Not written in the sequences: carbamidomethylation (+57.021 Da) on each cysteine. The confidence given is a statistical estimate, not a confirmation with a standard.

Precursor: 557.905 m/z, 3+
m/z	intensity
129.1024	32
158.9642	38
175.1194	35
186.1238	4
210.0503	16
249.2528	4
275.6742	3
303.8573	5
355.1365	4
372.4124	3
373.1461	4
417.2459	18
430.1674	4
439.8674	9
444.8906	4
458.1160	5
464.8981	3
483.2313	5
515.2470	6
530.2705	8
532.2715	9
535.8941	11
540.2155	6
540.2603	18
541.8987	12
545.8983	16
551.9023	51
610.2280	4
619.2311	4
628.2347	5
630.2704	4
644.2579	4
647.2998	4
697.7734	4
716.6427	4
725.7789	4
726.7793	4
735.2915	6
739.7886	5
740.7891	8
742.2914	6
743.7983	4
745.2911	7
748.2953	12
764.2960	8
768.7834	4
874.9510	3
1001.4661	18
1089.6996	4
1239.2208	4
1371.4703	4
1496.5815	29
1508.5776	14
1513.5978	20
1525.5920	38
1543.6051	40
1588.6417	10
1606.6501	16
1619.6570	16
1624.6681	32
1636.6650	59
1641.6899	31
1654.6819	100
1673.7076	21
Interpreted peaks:
ion	m/z
parent-H2O^3+	551.9023
y16	1543.6051
y16-H2O	1525.5920
y1	175.1194
y3	417.2459
y4	532.2715
b16-NH3^2+	740.7891
y4-NH3	515.2470
b14^2+	628.2347
b7-H2O	483.2313
y5	647.2998
b2	186.1238
y5-NH3	630.2704
b14-H2O^2+	619.2311
y15^2+	743.7983
Best hit: KGGSGGGGGESRDDIER + a calcium ion in place of two protons (+37.947 Da) (site open)
ID confidence: 0.40
Measured neutral mass: 1670.693 Da

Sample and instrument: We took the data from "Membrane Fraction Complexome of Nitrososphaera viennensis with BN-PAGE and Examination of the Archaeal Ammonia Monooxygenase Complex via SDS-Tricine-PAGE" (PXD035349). In terms of species, the sample is from Nitrososphaera viennensis EN76. Experimental condition: strain: EN76; material: membrane fraction; medium: freshwater medium with ammonium chloride and pyruvate; setting: continuous bioreactor culture; extract: n-dodecyl-beta-D-maltoside solubilised membrane proteins, gel bands. The proteins were cleaved with trypsin. MS instrument: Q Exactive HF. Multiply charged fragments may be listed at their singly charged m/z, since the data were charge-deconvoluted.